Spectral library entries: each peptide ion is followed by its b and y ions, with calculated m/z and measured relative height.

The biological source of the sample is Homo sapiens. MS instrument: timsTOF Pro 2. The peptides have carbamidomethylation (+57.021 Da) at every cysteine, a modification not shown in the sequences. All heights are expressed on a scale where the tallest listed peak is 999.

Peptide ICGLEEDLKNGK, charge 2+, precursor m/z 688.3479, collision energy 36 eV
274.122 858 b2
318.177 270 y3
331.143 306 b3
444.228 118 b4
559.356 705 y5
573.270 364 b5
803.426 282 y7
817.340 153 b7
930.424 118 b8
932.468 458 y8
1045.552 999 y9
1102.574 341 y10
1262.604 317 y11

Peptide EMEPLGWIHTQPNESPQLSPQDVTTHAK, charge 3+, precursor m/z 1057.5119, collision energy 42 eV
390.133 805 b3
498.759 820 y9++
557.304 820 y5
656.373 418 y6
662.846 581 y12++
710.340 447 b12++
711.373 656 y13++
754.889 760 y14++
767.361 641 b13++
843.371 358 b7
924.958 477 y17++
956.455 373 b8
996.511 194 y9
1044.496 432 b18++
1083.543 731 y10
1196.627 939 y11
1391.201 164 y25++
1419.673 999 b12
1508.770 164 y14

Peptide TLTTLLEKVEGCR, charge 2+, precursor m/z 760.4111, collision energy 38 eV
392.171 244 y3
521.214 999 y4
530.318 569 b5
620.282 290 y5
643.403 337 b6
748.377 685 y6
877.420 418 y7
900.540 569 b8
990.504 395 y8
1305.683 488 y11

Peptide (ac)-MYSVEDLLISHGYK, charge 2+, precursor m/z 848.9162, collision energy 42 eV
337.122 322 b2
367.198 548 y3
424.154 634 b3
504.257 559 y4
523.222 311 b4
591.289 999 y5
652.265 483 b5
704.373 505 y6
767.292 107 b6
817.457 537 y7
880.376 440 b7
930.541 526 y8
1045.568 226 y9
1174.610 548 y10
1273.679 548 y11
1360.711 107 y12

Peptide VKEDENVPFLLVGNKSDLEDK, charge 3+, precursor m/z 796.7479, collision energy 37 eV
262.140 454 y2
357.213 765 b3
391.182 298 y3
407.701 895 b7++
456.227 480 b8++
472.240 428 b4
503.246 584 y9++
504.266 623 y4
529.761 895 b9++
552.780 765 y10++
586.303 765 b10++
601.283 428 b5
609.322 272 y11++
619.293 999 y5
692.380 415 b12++
706.325 376 y6
715.326 428 b6
739.398 272 y13++
787.925 130 y14++
814.394 350 b7
837.459 130 y15++
894.481 311 y16++
948.463 532 y8
999.531 311 b18++
1005.485 584 y9
1016.515 610 y18++
1058.515 700 b9
1064.052 130 b19++
1081.037 779 y19++
1104.553 610 y10
1121.566 739 b20++
1171.599 143 b10
1217.637 143 y11
1284.683 558 b11
1330.721 285 y12
1477.790 260 y13
1574.842 636 y14

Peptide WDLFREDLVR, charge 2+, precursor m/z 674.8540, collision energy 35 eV
302.114 660 b2
387.271 596 y3
415.198 451 b3
502.298 387 y4
847.410 483 b6
962.437 999 b7
1075.521 338 b8
1174.589 226 b9

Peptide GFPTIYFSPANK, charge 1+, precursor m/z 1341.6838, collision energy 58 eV
332.193 86 y3
403.198 575 b4
429.246 999 y4
516.278 417 y5
516.282 575 b5
663.346 237 y6
679.345 158 b6
826.409 481 y7
826.413 374 b7
913.445 216 b8
939.493 345 y8
1081.535 273 b10
1137.594 668 y10
1195.578 158 b11